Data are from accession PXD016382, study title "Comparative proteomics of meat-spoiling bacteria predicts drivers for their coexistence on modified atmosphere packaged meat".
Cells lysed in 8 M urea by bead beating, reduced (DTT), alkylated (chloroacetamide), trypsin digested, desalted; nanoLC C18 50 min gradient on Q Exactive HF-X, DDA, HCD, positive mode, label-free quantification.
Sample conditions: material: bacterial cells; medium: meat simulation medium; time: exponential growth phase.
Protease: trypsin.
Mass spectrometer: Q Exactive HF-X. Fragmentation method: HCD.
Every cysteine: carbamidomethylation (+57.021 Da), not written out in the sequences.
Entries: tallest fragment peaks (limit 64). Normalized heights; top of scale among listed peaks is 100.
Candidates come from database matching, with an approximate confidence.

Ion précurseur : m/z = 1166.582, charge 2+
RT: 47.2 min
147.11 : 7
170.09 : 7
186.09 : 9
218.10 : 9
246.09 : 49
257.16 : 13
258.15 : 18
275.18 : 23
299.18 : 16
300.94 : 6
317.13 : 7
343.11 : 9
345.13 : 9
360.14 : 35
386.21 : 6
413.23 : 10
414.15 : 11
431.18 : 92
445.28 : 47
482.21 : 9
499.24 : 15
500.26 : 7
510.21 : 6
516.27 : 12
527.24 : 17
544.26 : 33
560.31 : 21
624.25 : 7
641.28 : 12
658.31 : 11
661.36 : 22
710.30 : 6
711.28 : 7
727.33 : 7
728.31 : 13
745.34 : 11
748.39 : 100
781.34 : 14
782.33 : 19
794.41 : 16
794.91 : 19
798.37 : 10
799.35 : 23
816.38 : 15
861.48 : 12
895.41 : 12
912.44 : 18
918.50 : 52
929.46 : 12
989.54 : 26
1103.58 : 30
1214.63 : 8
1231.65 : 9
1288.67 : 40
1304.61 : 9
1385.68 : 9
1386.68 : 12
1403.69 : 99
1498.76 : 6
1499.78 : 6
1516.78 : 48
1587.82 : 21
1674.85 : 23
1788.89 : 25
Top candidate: NMNALNSALN(deam)GQNAGISTDGIQK [99%]
Modified residues: deamidation on N10; Formula: C94H158N30O37S; Calculated monoisotopic mass: 2331.1125 Da; Matched intensity: 88%; Backbone bonds with an ion: 20 of 22; Measured neutral mass: 2331.149 Da; Residues whose order the peaks leave open: N1-M2, G20-I21
Explained peaks: 748.39 [y7], 1403.69 [y14], 431.18 [b4], 918.50 [y9], 246.09 [b2], 1516.78 [y15], 445.28 [y4], 1288.67 [y13], 360.14 [b3], 544.26 [b5], 1103.58 [y11], 989.54 [y10], 1788.89 [y18], 275.18 [y2], 1674.85 [y17], 799.35 [b8-17], 661.36 [y6], 560.31 [y5], 1587.82 [y16], 794.91 [y16^2 iso1], 912.44 [b9-17], 258.15 [y2-17], 527.24 [b5-17], 794.41 [y16^2], 299.18 [internal NAL], 816.38 [b8], 257.16 [y2-18], 728.31 [b7-17], 1386.68 [y14-17], 929.46 [b9], 641.28 [b6-17], 516.27 [a5], 861.48 [y8], 745.34 [b7], 414.15 [b4-17], 658.31 [b6], 798.37 [b8-18], 218.10 [a2], 1385.68 [y14-18], 1231.65 [y12], 186.09 [internal NA], 343.11 [b3-17], 147.11 [y1], 317.13 [internal MNA], 727.33 [b7-18], 1499.78 [y15-18 iso1], 1498.76 [y15-18], 386.21 [internal ALNS]